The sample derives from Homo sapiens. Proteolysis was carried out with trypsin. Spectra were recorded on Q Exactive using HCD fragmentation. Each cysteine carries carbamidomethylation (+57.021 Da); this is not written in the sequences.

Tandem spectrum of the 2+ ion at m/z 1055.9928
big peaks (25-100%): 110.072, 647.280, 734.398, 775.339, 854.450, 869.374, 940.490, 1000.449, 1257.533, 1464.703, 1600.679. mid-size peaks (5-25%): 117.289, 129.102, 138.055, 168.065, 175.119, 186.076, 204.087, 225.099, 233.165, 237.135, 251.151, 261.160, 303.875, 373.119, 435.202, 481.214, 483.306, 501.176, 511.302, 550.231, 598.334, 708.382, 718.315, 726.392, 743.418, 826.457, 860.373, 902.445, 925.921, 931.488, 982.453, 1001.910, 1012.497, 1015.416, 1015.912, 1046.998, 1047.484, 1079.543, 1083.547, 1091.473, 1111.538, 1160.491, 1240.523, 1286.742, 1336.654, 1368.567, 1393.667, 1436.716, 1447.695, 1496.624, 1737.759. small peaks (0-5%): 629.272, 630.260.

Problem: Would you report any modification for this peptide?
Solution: None.

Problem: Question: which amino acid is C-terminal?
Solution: K, lysine.

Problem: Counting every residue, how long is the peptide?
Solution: Residues: 18.

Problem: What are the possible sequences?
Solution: FLIHSQQPCPQGAPDCQK
ID confidence: very high
Could also be: none close

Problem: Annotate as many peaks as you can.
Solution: [(647.280, "y(5)"), (1257.533, "y(11)"), (854.450, "b(7)"), (1000.449, "y(9)"), (1464.703, "b(13)"), (869.374, "y(15)++"), (775.339, "y(7)"), (110.072, "immonium H"), (1600.679, "y(14)"), (511.302, "b(4)"), (435.202, "y(3)"), (1368.567, "y(12)-NH3"), (726.392, "b(6)"), (598.334, "b(5)"), (1111.538, "b(9)"), (481.214, "int. HSQQ"), (483.306, "a(4)"), (718.315, "y(6)"), (1047.484, "precursor-NH3++"), (261.160, "b(2)"), (708.382, "b(6)-H2O"), (1336.654, "b(11)"), (1393.667, "b(12)"), (233.165, "a(2)"), (501.176, "int. PDCQ"), (1436.716, "a(13)"), (826.457, "a(7)"), (1496.624, "y(13)-NH3"), (129.102, "y(1)-H2O"), (225.099, "int. HS"), (860.373, "y(15)-H2O++"), (982.453, "y(17)++"), (550.231, "y(4)"), (925.921, "y(16)++"), (373.119, "int. PDC"), (251.151, "int. IH"), (630.260, "y(5)-NH3"), (629.272, "y(11)++")]

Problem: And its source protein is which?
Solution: Multimerin-2 (MMRN2, Q9H8L6), residues 77 to 94.

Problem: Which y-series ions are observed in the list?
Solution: y3, y4, y5, y6, y7, y9, y11, y14, y15, y16 and y17.

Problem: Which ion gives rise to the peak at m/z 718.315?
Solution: The identity of the m/z 718.315 peak is y(6): the last 6 residues (APDCQK), charge 1+.